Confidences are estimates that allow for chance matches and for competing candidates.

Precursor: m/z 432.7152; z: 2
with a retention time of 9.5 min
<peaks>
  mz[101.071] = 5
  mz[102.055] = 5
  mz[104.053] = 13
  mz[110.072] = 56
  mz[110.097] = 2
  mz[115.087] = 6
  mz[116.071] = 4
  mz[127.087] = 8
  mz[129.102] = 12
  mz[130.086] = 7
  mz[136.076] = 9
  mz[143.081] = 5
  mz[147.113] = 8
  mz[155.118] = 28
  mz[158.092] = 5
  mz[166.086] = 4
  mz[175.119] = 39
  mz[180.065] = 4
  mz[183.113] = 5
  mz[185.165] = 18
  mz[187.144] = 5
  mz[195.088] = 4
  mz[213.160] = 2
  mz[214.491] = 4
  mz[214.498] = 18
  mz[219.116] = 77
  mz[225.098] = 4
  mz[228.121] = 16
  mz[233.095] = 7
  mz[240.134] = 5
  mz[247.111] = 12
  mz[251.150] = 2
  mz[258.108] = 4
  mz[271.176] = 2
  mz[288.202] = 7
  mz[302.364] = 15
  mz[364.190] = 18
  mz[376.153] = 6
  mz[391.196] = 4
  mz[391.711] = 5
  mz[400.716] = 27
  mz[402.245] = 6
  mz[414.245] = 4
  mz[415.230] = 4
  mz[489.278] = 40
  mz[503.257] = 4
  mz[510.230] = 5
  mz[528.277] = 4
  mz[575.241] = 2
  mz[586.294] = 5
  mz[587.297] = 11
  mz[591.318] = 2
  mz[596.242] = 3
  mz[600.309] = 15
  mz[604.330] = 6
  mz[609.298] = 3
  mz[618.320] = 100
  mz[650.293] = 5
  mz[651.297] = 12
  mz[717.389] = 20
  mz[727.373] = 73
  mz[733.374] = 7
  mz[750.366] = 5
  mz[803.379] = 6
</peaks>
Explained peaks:
175.119 → y1 +R
288.202 → y2 +L
402.245 → y3 +N
489.278 → y4 +S
618.320 → y5 +E
717.389 → y6 +V
247.111 → b2 +M[Oxidation]V
376.153 → b3 +E
158.092 → y1-NH3
271.176 → y2-NH3
600.309 → y5-H2O
183.113 → b2-CH4SO
219.116 → a2
400.716 → p-CH4SO++
102.055 → imm. E
104.053 → imm. M
Putative peptide: M[Oxidation]VESNLR
How sure: very strong
Runners-up: none in contention
Theoretical neutral mass: 863.4171 Da
Mass error: -1.5 ppm
Explained intensity: 46%
Bond coverage: 6 of 6
Precursor neutral mass: 863.416 Da
Residues whose order the peaks leave open: none

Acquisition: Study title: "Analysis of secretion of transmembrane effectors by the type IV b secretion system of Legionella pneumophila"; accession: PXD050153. Sample from Legionella pneumophila. enzyme=trypsin. Tandem mass spectra were obtained on Q Exactive by means of HCD fragmentation.